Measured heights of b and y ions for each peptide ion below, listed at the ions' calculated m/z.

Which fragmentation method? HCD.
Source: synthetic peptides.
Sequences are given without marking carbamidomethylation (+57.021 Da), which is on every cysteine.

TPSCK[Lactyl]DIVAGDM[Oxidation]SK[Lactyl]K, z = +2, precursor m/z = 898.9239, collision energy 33
147.1128(181) y1+
199.1077(355) b2+
286.1397(224) b3+
347.2289(194) y2+
434.2609(181) y3+
581.2963(274) y4+
646.2865(76) b5+
753.3447(542) y6+
824.3818(999) y7+
923.4503(648) y8+
1036.5343(196) y9+
1151.5613(437) y10+
1351.6774(167) y11+

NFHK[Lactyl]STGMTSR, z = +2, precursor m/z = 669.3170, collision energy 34
175.1190(85) y1+
262.1186(28) b2+
262.1510(35) y2+
363.1987(44) y3+
399.1775(301) b3+
470.2318(13) y8++
494.2391(23) y4+
538.7613(792) y9++
551.2606(116) y5+
582.2611(36) b10++
599.2936(89) b4+
612.2955(79) y10++
652.3083(249) y6+
686.3256(26) b5+
739.3403(996) y7+
844.3948(15) b7+
939.4564(999) y8+
975.4353(13) b8+
1076.5153(414) y9+
1223.5837(8) y10+

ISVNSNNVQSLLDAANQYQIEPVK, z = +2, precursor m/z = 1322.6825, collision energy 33
147.1128(402) y1+
343.2340(999) y3+
414.2347(121) b4+
472.2766(512) y4+
585.3607(303) y5+
713.4192(334) y6+
729.3526(147) b7+
876.4825(369) y7+
1118.5841(436) y9+
1189.6212(454) y10+
1260.6583(599) y11+
1269.6797(182) b12+
1375.6852(651) y12+
1488.7693(475) y13+
1601.8534(144) y14+
1688.8854(312) y15+

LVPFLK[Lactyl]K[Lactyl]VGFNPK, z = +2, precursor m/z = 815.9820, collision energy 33
147.1128(184) y1+
213.1598(193) b2+
244.1656(957) y2+
358.2085(727) y3+
457.2809(32) b4+
505.2769(114) y4+
531.3031(99) y8++
562.2984(754) y5+
587.8452(74) y9++
661.3668(755) y6+
661.3793(755) y10++
709.9058(987) y11++
759.4399(154) y12++
861.4828(868) y7+
970.5972(39) b7+
1061.5990(999) y8+
1174.6830(811) y9+
1321.7515(305) y10+
1418.8042(624) y11+

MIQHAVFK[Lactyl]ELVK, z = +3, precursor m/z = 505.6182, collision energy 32
147.1128(758) y1+
244.6576(7) y4++
245.1318(229) b2+
246.1812(295) y2+
255.6283(201) b4++
291.1469(266) b5++
340.6811(17) b6++
344.7156(24) y5++
359.2653(217) y3+
373.1904(110) b3+
414.2153(16) b7++
418.2498(317) y6++
467.7840(21) y7++
488.3079(516) y4+
510.2493(146) b4+
514.2733(111) b8++
571.8320(741) y9++
578.7946(14) b9++
581.2864(427) b5+
635.8613(95) y10++
680.3549(291) b6+
688.4240(492) y5+
692.4034(297) y11++
827.4233(109) b7+
835.4924(999) y6+
934.5608(377) y7+
1005.5979(521) y8+
1027.5393(48) b8+
1142.6569(237) y9+
1156.5819(57) b9+
1269.6660(4) b10+
1270.7155(6) y10+

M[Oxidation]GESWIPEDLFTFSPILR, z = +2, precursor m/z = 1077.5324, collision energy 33
175.1190(167) y1+
205.0641(113) b2+
288.2030(75) y2+
334.1067(161) b3+
421.1388(62) b4+
498.3398(44) y4+
585.3719(72) y5+
607.2181(56) b5+
732.4403(52) y6+
833.4880(43) y7+
980.5564(54) y8+
1093.6405(127) y9+
1208.6674(35) y10+
1434.7627(999) y12+
1547.8468(85) y13+
1820.9581(23) y15+

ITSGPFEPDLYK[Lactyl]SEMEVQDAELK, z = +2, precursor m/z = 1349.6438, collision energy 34
147.1128(709) y1+
215.1390(270) b2+
260.1969(835) y2+
389.2395(523) y3+
460.2766(815) y4+
575.3035(999) y5+
703.3621(610) y6+
802.4305(554) y7+
931.4731(637) y8+
1062.4957(548) b18++
1062.5135(548) y9+
1191.5562(497) y10+
1278.5883(942) y11+
1478.7043(660) y12+
1966.9314(562) y16+

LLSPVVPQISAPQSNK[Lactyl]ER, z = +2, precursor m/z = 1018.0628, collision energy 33
175.1190(367) y1+
510.3286(106) b5+
609.3970(137) b6+
705.3526(109) y5+
930.4639(332) y7+
1001.5010(184) y8+
1088.5331(262) y9+
1201.6172(101) y10+
1426.7285(999) y12+

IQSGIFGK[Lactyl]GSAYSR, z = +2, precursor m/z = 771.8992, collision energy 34
175.1190(999) y1+
242.1499(49) b2+
329.1819(76) b3+
386.2034(420) b4+
452.2504(53) b8++
499.2875(477) b5+
583.2834(67) y5+
646.3559(106) b6+
703.3774(247) b7+

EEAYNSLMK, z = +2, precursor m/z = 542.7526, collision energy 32
147.1128(549) y1+
259.0925(254) b2+
278.1533(474) y2+
330.1296(51) b3+
378.1915(65) y6++
391.2374(147) y3+
413.7100(8) y7++
478.2313(36) y8++
478.2694(448) y4+
493.1929(2) b4+
592.3123(999) y5+
607.2358(2) b5+
755.3756(700) y6+
807.3519(1) b7+
826.4128(836) y7+
955.4553(72) y8+

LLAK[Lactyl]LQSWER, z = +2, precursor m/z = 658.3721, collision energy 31
175.1190(397) y1+
227.1754(636) b2+
298.2125(113) b3+
304.1616(71) y2+
370.2393(10) b6++
409.7114(46) y6++
490.2408(162) y3+
498.3286(131) b4+
509.7694(38) y7++
545.2880(132) y8++
577.2729(317) y4+
601.8300(112) y9++
611.4127(26) b5+
705.3315(521) y5+
818.4155(779) y6+
826.5033(7) b7+
1012.5826(7) b8+
1018.5316(361) y7+
1089.5687(999) y8+
1202.6528(65) y9+

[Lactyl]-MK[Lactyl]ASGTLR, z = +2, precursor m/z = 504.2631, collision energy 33
175.1190(191) y1+
204.0689(63) b1+
288.2030(49) y2+
389.2507(16) y3+
402.7323(46) y7++
404.1850(184) b2+
446.2722(110) y4+
475.2221(15) b3+
533.3042(493) y5+
604.3413(999) y6+
804.4574(259) y7+